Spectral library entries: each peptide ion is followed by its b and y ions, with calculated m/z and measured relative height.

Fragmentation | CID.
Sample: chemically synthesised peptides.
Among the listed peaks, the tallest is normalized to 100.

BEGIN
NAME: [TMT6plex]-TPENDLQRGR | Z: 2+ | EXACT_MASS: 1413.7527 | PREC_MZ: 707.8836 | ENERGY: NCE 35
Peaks
[232.140,1] <y2>
[331.218,14] <b1>
[429.731,2] <y7++>
[516.300,1] <y4>
[542.778,11] <y9++>
[557.313,13] <b3>
[592.317,4] <b8++>
[620.828,24] <b9++>
[629.384,100] <y5>
[671.356,6] <b4>
[744.411,3] <y6>
[786.383,46] <b5>
[858.454,6] <y7>
[899.467,2] <b6>
[1027.526,2] <b7>
[1084.549,8] <y9>
[1183.627,3] <b8>
[1240.648,4] <b9>
END

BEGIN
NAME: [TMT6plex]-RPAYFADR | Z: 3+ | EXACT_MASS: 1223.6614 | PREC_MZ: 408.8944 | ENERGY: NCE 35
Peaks
[175.119,18] <y1>
[193.639,2] <b1++>
[254.629,2] <y4++>
[277.684,1] <b3++>
[290.146,1] <y2>
[359.216,3] <b4++>
[361.183,8] <y3>
[386.271,3] <b1>
[432.750,4] <b5++>
[468.269,6] <b6++>
[508.251,10] <y4>
[525.782,100] <b7++>
[671.315,3] <y5>
[839.405,1] <y7>
END

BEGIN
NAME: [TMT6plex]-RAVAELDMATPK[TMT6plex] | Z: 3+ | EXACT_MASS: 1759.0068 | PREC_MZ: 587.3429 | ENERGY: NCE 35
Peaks
[237.168,6] <y2++>
[278.692,1] <b3++>
[287.692,2] <y3++>
[314.211,1] <b4++>
[376.276,12] <y1>
[378.732,8] <b5++>
[435.274,4] <b6++>
[457.308,2] <b2>
[473.328,65] <y2>
[492.787,100] <b7++>
[556.377,3] <b3>
[558.308,45] <b8++>
[567.307,2] <y8++>
[574.376,15] <y3>
[593.826,10] <b9++>
[627.414,4] <b4>
[644.350,61] <b10++>
[645.413,22] <y4>
[692.876,2] <b11++>
[756.457,3] <b5>
[776.454,15] <y5>
[869.541,2] <b6>
[891.481,2] <y6>
[984.568,4] <b7>
[1004.565,1] <y7>
[1115.608,2] <b8>
[1186.645,2] <b9>
[1287.693,1] <b10>
END

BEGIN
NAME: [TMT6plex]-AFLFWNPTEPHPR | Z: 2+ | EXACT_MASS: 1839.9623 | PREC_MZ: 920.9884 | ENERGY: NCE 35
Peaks
[272.172,5] <y2>
[301.207,20] <b1>
[448.276,45] <b2>
[506.283,100] <y4>
[561.360,65] <b3>
[635.326,7] <y5>
[640.812,2] <y10++>
[697.354,3] <y11++>
[708.428,72] <b4>
[736.374,3] <y6>
[770.888,3] <y12++>
[785.406,13] <b11++>
[833.426,87] <y7>
[894.508,48] <b5>
[947.469,50] <y8>
[1008.550,80] <b6>
[1105.603,5] <b7>
[1133.549,53] <y9>
[1206.651,7] <b8>
[1280.617,48] <y10>
[1335.693,53] <b9>
[1393.701,18] <y11>
[1540.770,13] <y12>
[1569.805,7] <b11>
[1666.858,3] <b12>
END

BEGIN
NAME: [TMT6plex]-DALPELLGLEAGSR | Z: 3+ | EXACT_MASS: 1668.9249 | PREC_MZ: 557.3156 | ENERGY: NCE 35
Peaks
[175.119,8] <y1>
[262.151,23] <y2>
[316.672,5] <y6++>
[319.172,62] <y3>
[345.197,11] <b1>
[390.210,38] <y4>
[401.725,6] <y8++>
[416.234,5] <b2>
[458.267,33] <y9++>
[519.252,39] <y5>
[529.318,56] <b3>
[571.314,3] <y11++>
[626.371,5] <b4>
[627.856,2] <y12++>
[632.336,26] <y6>
[663.375,12] <y13++>
[689.358,100] <y7>
[755.414,24] <b5>
[802.442,6] <y8>
[868.498,35] <b6>
[981.582,6] <b7>
[1038.603,12] <b8>
END

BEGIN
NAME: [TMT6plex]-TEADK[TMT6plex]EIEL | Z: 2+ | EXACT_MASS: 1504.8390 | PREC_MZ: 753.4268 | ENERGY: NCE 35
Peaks
[331.218,4] <b1>
[460.260,14] <b2>
[488.282,4] <y6++>
[502.295,11] <b5++>
[503.271,1] <y4>
[531.298,6] <b3>
[566.816,79] <b6++>
[623.358,64] <b7++>
[646.325,71] <b4>
[687.879,100] <b8++>
[860.529,59] <y5>
[975.556,7] <y6>
[1003.582,1] <b5>
[1046.593,15] <y7>
[1132.625,2] <b6>
[1175.636,8] <y8>
END

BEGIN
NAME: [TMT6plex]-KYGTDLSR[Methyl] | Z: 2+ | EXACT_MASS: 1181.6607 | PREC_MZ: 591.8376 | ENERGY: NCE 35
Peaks
[189.135,12] <y1>
[276.167,1] <y2>
[358.265,8] <b1>
[389.251,79] <y3>
[454.258,2] <b6++>
[497.774,4] <b7++>
[504.278,5] <y4>
[521.328,11] <b2>
[578.350,9] <b3>
[605.325,1] <y5>
[662.347,8] <y6>
[679.398,4] <b4>
[794.425,100] <b5>
[825.410,2] <y7>
[907.509,11] <b6>
[994.541,16] <b7>
END

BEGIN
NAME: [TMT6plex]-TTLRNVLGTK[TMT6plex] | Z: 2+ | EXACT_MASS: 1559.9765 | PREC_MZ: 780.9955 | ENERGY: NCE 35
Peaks
[331.218,11] <b1>
[376.276,100] <y1>
[432.266,11] <b2>
[477.323,21] <y2>
[514.327,11] <b7++>
[534.345,63] <y3>
[542.837,11] <b8++>
[545.350,16] <b3>
[565.366,11] <y8++>
[593.361,21] <b9++>
[615.890,26] <y9++>
[647.429,53] <y4>
[701.451,47] <b4>
[746.497,47] <y5>
[815.494,11] <b5>
[860.540,47] <y6>
[914.562,21] <b6>
[1016.641,5] <y7>
[1027.646,42] <b7>
[1084.668,21] <b8>
[1129.725,11] <y8>
[1185.715,47] <b9>
[1230.773,11] <y9>
END

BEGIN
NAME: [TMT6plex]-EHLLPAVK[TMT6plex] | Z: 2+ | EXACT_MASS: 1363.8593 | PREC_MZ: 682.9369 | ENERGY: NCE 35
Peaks
[359.213,13] <b1>
[376.276,15] <y1>
[475.344,7] <y2>
[496.272,19] <b2>
[503.834,2] <y7++>
[546.381,3] <y3>
[609.356,42] <b3>
[643.434,100] <y4>
[722.440,61] <b4>
[756.518,28] <y5>
[869.602,11] <y6>
[890.530,4] <b6>
[989.598,6] <b7>
[1006.661,11] <y7>
END

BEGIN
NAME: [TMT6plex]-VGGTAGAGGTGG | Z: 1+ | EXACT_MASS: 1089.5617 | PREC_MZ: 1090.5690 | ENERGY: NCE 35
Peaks
[329.239,9] <b1>
[348.151,1] <y5>
[386.260,10] <b2>
[443.282,14] <b3>
[476.210,2] <y7>
[544.329,47] <b4>
[547.247,3] <y8>
[615.366,59] <b5>
[648.295,2] <y9>
[672.388,84] <b6>
[743.425,100] <b7>
[762.338,14] <y11>
[800.446,68] <b8>
[857.468,66] <b9>
[958.516,86] <b10>
[1015.537,44] <b11>
END

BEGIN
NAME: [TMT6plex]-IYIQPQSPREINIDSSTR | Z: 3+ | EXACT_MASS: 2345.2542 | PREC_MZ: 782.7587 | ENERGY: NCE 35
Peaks
[343.254,15] <b1>
[450.231,100] <y4>
[506.318,19] <b2>
[565.258,6] <y5>
[619.402,21] <b3>
[644.336,6] <y11++>
[656.882,6] <b9++>
[678.342,6] <y6>
[687.852,4] <y12++>
[721.404,6] <b10++>
[747.460,54] <b4>
[751.882,8] <y13++>
[792.385,10] <y7>
[800.408,8] <y14++>
[834.967,8] <b12++>
[864.437,8] <y15++>
[891.509,10] <b13++>
[905.469,10] <y8>
[920.979,17] <y16++>
[949.023,100] <b14++>
[972.572,6] <b6>
[992.539,10] <b15++>
[1002.511,75] <y17++>
[1034.511,6] <y9>
[1036.055,6] <b16++>
[1059.604,25] <b7>
[1086.578,15] <b17++>
[1554.884,8] <b11>
END